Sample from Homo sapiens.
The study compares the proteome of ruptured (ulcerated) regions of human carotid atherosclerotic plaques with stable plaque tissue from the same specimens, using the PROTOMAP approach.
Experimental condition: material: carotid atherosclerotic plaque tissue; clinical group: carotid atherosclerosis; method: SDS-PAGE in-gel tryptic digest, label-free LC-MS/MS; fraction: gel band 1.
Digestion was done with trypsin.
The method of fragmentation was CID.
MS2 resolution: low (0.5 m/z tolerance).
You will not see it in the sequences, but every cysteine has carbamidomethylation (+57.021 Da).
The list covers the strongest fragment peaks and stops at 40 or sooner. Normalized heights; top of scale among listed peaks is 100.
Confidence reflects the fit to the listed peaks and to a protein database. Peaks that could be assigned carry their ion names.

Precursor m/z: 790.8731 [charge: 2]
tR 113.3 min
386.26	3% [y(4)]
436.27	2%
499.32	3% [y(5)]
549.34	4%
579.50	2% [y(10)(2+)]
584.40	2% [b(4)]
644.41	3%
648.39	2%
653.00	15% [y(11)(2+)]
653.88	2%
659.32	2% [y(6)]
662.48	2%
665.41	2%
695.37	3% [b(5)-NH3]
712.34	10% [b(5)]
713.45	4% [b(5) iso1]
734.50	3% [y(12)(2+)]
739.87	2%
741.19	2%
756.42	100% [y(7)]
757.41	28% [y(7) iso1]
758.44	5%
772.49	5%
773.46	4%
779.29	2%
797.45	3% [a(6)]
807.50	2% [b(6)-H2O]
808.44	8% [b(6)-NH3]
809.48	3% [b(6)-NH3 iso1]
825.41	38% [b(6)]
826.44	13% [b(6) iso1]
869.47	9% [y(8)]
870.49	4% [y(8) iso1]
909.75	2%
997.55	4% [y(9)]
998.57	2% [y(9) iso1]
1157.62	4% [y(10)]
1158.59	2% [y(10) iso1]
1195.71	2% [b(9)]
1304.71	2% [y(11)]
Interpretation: IYFCQIPCLN[-17.0265]GGR, 0.70